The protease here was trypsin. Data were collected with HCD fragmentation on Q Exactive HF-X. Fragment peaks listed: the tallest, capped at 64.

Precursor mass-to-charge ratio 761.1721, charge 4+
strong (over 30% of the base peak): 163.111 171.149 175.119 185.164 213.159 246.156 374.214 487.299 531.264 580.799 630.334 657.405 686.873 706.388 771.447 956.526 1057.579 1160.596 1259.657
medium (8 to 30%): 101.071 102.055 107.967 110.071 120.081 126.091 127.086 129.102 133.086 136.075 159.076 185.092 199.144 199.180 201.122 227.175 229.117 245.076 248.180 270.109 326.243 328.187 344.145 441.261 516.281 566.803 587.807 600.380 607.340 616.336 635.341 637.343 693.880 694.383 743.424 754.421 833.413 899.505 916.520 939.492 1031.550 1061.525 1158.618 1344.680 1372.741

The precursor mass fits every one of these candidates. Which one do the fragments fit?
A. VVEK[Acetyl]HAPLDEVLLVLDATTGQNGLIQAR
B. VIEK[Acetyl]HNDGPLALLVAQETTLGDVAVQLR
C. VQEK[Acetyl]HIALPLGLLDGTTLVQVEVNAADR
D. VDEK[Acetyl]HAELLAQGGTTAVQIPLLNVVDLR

A: VVEK[Acetyl]HAPLDEVLLVLDATTGQNGLIQAR. The matched b and y ions number 26 for A, 4 for B, 3 for C and 3 for D.

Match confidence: 0.99
Annotation:
101.071  immonium Q
102.055  immonium E
110.071  immonium H
126.091  immonium K(ac)-NH3
159.076  int TG
171.149  a2
175.119  y1
185.164  int VL-CO
199.144  b2
199.180  int LL-CO
201.122  int VE-CO
213.159  int VL
227.175  int LL
229.117  int VE
245.076  int DE
246.156  y2
326.243  int VLL
328.187  b3
344.145  int DEV
374.214  y3
487.299  y4
516.281  b9^2
580.799  b10^2
600.380  y5
630.334  b11^2
635.341  b5
657.405  y6
686.873  b12^2
706.388  b6
743.424  b13^2
754.421  y7-NH3
771.447  y7
899.505  y8
916.520  b8
939.492  y9-NH3
956.526  y9
1031.550  b9
1057.579  y10
1158.618  y11
1160.596  b10
1259.657  b11
1344.680  y13
1372.741  b12